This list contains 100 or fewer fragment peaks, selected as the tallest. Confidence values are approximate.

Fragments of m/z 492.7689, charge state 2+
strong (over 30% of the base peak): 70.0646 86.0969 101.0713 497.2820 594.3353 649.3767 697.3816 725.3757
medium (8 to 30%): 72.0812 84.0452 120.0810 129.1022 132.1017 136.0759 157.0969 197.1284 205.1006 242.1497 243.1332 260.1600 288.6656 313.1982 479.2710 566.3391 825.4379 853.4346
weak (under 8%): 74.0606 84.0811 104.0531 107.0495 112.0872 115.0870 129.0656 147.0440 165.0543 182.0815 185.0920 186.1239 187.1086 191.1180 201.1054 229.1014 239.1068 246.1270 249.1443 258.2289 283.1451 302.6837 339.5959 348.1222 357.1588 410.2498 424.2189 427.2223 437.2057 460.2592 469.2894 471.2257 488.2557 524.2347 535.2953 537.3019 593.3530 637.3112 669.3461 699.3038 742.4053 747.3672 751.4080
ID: GVRPSPMQL
Probability correct: 99%
Modifications: none; Formula: C42H73N13O12S; Backbone bonds with an ion: 7 of 8; From protein: Pyridoxal kinase (PDXK, O00764); Species: Homo sapiens
Fragment ions: 725.38: b7; 697.38: a7; 497.28: b5; 70.06: Imm-P; 594.34: b6; 101.07: Imm-Q; 86.10: Imm-L/I; 242.15: y2-H2O; 243.13: y2-NH3; 84.05: Imm-Q-NH3; 853.43: b8; 566.34: a6; 479.27: b5-H2O; 129.10: a2; 132.10: y1; 313.20: b3; 157.10: b2; 825.44: a8; 288.67: b6-H2O^2; 260.16: y2; 72.08: Imm-V; 357.16: int. PMQ; 469.29: a5; 104.05: Imm-M; 201.11: int. PM-CO; 488.26: y4; 185.09: int. PS; 427.22: b8^2; 410.25: b4; 471.23: y4-NH3; 112.09: Imm-R-NH3; 229.10: int. PM; 249.14: b5^2

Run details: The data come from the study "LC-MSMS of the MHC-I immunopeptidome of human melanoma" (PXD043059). Taxonomy: Homo sapiens. Experimental condition: extract: MHC class I immunoprecipitated peptides. The spectra come from peptides that were not subjected to protease digestion. Instrument used: orbitrap.